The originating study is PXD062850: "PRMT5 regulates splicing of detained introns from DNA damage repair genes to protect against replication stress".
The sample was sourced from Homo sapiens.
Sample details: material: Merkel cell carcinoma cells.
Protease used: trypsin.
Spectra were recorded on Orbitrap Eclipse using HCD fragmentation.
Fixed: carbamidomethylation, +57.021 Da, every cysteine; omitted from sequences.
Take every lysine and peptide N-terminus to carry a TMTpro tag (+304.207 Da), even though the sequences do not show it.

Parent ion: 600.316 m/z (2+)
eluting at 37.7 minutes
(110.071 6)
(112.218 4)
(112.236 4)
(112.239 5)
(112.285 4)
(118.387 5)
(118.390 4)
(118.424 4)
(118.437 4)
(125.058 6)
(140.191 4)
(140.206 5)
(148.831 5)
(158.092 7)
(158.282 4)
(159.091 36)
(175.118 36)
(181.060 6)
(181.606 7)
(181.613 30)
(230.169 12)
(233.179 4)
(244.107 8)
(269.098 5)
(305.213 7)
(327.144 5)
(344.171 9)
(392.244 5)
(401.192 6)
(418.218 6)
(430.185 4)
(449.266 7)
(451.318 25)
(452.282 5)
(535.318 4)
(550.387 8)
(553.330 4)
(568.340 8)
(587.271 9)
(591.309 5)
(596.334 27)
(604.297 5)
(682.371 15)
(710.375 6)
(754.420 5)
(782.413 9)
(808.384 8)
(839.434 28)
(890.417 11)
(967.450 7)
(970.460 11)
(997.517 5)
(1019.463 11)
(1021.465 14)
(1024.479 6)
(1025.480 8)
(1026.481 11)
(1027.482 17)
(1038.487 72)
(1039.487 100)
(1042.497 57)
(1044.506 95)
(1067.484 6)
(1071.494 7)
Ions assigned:
- y1, 175.118
- y3, 418.218
- y4, 604.297
- y6, 808.384
- b1, 392.244
- b2, 449.266
- b3, 596.334
- b4, 782.413
- b5, 839.434
- y1-NH3, 158.092
- y2-NH3, 344.171
- y3-NH3, 401.192
- y4-NH3, 587.271
- a3, 568.340
- a4, 754.420
- parent-H2O 2+, 591.309
- WGW internal, 430.185
- immonium W, 159.091
- intact tag, 305.213
Call: SGFWGWR
Match confidence: secure
Next best: none close
Modified residues: only the fixed ones; Formula: C52[13C]7H79N13[15N]2O12; Calculated mass: 1198.6208 Da; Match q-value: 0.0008; Protein: Ankyrin repeat domain-containing protein 13A (ANKRD13A, Q8IZ07); Location: 248-254; Neutral mass: 1198.617 Da